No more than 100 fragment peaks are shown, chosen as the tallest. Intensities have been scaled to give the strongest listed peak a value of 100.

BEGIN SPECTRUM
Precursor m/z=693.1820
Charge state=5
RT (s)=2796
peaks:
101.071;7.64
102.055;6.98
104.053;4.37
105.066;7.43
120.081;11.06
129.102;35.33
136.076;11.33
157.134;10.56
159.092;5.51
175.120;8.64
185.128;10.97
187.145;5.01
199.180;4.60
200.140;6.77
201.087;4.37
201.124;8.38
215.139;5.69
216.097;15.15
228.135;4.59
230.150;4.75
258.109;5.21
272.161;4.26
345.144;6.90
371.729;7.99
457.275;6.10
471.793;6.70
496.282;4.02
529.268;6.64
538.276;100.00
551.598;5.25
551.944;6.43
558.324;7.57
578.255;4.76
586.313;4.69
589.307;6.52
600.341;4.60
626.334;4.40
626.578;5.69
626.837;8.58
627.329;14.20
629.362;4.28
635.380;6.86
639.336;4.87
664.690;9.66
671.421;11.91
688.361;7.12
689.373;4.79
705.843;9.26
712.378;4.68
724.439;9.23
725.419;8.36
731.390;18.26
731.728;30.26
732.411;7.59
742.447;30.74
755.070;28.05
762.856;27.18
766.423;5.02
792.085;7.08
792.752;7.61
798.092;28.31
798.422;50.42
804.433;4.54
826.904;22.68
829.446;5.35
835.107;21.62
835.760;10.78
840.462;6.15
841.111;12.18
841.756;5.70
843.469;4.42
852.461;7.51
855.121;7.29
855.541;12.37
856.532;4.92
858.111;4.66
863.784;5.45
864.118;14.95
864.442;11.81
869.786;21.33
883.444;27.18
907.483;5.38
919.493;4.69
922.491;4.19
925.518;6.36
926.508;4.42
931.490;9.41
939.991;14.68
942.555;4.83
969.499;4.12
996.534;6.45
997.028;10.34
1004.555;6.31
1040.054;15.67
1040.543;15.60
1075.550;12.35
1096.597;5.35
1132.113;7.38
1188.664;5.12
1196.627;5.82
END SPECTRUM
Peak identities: y1 at 175.12, y9 at 1075.55, y9(2+) at 538.28, y12(2+) at 705.84, y13(2+) at 762.86, y14(2+) at 826.90, y14(3+) at 551.60, y15(2+) at 883.44, y15(3+) at 589.31, y16(2+) at 939.99, y17(2+) at 996.53, y17(3+) at 664.69, y18(2+) at 1040.05, y19(2+) at 1096.60, y19(3+) at 731.39, y20(2+) at 1132.11, y20(3+) at 755.07, y21(2+) at 1196.63, y21(3+) at 798.09, y23(3+) at 869.79, y24(3+) at 907.48, b2 at 230.15, b4 at 457.28, b5 at 558.32, b6 at 671.42, b7 at 742.45, b7(2+) at 371.73, b8 at 855.54, b9 at 942.56, b9(2+) at 471.79, b11(2+) at 600.34, y16-NH3(2+) at 931.49, b7-H2O at 724.44, b7-NH3 at 725.42, b9-NH3 at 925.52, b12-H2O(2+) at 626.84, b12-NH3(2+) at 627.33, internal-LA-CO at 157.13, internal-LA at 185.13, internal-IT-CO at 187.15, internal-NI-CO at 200.14, internal-EA at 201.09, internal-LS at 201.12, internal-IT at 215.14, internal-SQ at 216.10, internal-NI at 228.14, internal-QE at 258.11, internal-ALS at 272.16, internal-SQE at 345.14, imm Q at 101.07, imm E at 102.06, imm M at 104.05, imm Y at 136.08, y19(3+)+i at 731.73, y21(3+)+i at 798.42, y17(2+)+i at 997.03
Peptide call: TKNITLALSQEALSLIIKNGYDPQYGARPMR, 0.99
PTMs: none; Chemical formula: C153H253N43O46S; Error: +6.8 ppm; Matched intensity: 69%; Bonds covered: 19 of 30; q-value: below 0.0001; Observed mass: 3460.874 Da

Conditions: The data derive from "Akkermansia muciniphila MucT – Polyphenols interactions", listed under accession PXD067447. Organism of origin: Akkermansia muciniphila ATCC BAA-835. Sample details: strain: MucT (ATCC BAA-835); material: cells; medium: basal medium; treatment: vehicle control; time: 12 h. The digestion used trypsin. Instrument and fragmentation method: Orbitrap Exploris 480, HCD.